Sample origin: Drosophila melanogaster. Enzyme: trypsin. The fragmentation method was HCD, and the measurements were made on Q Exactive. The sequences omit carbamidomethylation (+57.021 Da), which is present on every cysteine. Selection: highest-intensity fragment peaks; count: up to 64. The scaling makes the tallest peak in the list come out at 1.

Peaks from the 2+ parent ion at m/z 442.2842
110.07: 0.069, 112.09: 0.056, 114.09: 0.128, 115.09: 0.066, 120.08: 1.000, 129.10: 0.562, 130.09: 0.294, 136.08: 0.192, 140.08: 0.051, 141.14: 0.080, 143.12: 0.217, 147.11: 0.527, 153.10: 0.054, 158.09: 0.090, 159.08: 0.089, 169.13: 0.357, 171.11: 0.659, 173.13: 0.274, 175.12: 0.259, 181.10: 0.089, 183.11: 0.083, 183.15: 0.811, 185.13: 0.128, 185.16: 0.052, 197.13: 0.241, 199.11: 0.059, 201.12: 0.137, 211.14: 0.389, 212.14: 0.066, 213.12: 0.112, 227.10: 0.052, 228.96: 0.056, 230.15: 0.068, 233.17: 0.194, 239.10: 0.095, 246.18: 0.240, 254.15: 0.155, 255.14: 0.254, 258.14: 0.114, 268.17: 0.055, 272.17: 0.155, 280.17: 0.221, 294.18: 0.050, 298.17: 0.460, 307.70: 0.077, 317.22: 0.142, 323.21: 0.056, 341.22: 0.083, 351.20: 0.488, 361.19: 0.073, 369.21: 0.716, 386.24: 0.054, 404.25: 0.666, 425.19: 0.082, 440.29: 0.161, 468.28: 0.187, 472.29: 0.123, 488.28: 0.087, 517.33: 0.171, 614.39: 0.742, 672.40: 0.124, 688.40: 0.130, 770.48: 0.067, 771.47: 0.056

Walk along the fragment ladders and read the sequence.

A neutral mass of 882.554 Da follows from the precursor at m/z 442.2842 with charge 2+.

y-ion series, C-terminus onward, starting at 19.018 (water plus a proton):
y1 147.11: +128.09 = K
y2 246.18: +99.07 = V
y3 317.22: +71.04 = A
y4 404.25: +87.03 = S
y5 517.33: +113.08 = L/I
y6 614.39: +97.06 = P
y ion 770.48: +156.09 = a gap, perhaps R, or G + V
From: last y ion; to: whole peptide (MH+); difference: 113.08 = L/I

So far the sequence reads L[gap 156.09]PLSAVK, with masses in place of the unread parts. L = Leu or Ile.

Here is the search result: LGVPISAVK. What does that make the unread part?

- GV: calculated 156.090, observed 156.09
Its calculated mass is 882.554 Da, and the precursor gives 882.554.

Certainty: confident, 99%
Fragment annotation: y1 = 147.11, y2 = 246.18, y3 = 317.22, y4 = 404.25, y5 = 517.33, y6 = 614.39, y6++ = 307.70, y8 = 770.48, b2 = 171.11, y1-H2O = 129.10, y1-NH3 = 130.09, y4-H2O = 386.24, b2-H2O = 153.10, a2 = 143.12, int(GVP) = 254.15, int(SAV) = 258.14, int(PIS-H2O) = 280.17, int(PIS) = 298.17, int(PISA) = 369.21, int(PISAV) = 468.28